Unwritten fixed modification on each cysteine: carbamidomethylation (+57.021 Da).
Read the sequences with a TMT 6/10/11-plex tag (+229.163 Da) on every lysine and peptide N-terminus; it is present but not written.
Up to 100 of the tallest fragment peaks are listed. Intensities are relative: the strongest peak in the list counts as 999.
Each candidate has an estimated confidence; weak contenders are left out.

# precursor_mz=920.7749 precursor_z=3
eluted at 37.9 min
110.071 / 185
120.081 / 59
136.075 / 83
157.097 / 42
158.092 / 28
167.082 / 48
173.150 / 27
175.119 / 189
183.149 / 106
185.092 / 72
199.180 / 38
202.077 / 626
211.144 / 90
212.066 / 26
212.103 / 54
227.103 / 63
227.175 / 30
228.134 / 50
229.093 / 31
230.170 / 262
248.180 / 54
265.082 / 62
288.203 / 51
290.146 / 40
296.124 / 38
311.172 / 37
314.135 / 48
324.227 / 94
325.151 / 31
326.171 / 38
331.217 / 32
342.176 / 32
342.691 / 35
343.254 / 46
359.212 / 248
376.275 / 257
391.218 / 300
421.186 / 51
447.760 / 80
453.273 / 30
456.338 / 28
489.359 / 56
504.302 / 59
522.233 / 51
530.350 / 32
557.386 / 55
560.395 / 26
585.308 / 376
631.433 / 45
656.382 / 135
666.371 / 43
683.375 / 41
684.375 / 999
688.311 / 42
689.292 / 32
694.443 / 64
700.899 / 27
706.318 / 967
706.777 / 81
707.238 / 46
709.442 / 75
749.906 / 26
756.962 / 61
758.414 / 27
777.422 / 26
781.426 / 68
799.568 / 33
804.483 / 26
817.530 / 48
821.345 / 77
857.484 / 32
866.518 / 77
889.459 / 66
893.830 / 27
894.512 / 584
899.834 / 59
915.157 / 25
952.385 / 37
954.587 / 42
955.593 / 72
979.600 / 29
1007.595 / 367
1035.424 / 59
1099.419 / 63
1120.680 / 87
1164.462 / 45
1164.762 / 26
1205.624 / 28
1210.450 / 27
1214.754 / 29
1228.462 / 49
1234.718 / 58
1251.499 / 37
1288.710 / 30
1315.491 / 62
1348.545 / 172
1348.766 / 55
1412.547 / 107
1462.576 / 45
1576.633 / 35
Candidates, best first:
- EPEVPILINNPSEM(ox)MDPSTMDR	probable
- EPEVPILINNPSEMM(ox)DPSTMDR	unlikely
Localization is not certain.
Modifications: oxidation on M14; Chemical formula: C113[13C]4H191N28[15N]O41S3; Calculated mass: 2759.3019 Da; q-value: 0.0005; Protein: Elongation factor 4 (lepA, A0A411DS79); Measured neutral mass: 2759.303 Da
Peak labels (top candidate):
157.097: internal PS-CO
158.092: y1-NH3
167.082: internal PS-H2O
175.119: y1
183.149: internal PI-CO
185.092: internal PS
199.180: internal IL-CO
211.144: internal PI
212.103: internal NP
227.103: internal PE
227.175: internal IL
228.134: internal IN
229.093: internal NN
230.170: whole tag
290.146: y2
296.124: internal PSE-H2O
314.135: internal PSE
324.227: internal PIL
326.171: internal PEV
331.217: a1
342.176: internal INN
359.212: b1
421.186: y3
522.233: y4
585.308: b3
656.382: a4
666.371: b4-H2O
684.375: b4
688.311: y6-H2O
689.292: y6-NH3
706.318: y6
706.777: y12²⁺
707.238: internal PSEM(ox)MD
781.426: b5
821.345: y7
866.518: a6
894.512: b6
952.385: y8
979.600: a7
1007.595: b7
1035.424: y9-CH4SO
1099.419: y9
1120.680: b8
1164.462: y10-CH4SO
1210.450: y10-H2O
1228.462: y10
1234.718: b9
1251.499: y11-CH4SO
1315.491: y11
1348.545: y12-CH4SO
1348.766: b10
1412.547: y12
1576.633: y14-CH4SO

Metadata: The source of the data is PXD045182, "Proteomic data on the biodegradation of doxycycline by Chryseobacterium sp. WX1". Sample species: Chryseobacterium sp. P567. Digest: trypsin. The instrument in this experiment was Orbitrap Exploris 480; ions were fragmented by HCD.